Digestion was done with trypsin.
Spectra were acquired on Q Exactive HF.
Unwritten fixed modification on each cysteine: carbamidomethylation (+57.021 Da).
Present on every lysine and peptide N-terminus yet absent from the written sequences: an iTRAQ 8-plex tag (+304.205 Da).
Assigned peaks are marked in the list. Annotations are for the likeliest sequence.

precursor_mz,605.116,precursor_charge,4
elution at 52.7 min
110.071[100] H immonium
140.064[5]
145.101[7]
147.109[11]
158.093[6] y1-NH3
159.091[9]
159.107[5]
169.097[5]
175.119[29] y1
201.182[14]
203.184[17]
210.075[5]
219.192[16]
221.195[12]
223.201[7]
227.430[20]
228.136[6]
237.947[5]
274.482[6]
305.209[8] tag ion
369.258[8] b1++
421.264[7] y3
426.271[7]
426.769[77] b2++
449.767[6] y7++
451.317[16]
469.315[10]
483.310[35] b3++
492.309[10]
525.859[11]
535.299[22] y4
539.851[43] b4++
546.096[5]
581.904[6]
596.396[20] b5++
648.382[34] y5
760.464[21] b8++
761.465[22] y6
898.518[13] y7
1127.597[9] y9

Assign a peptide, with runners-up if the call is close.
KDILLVNDHLLNFVR (0.99)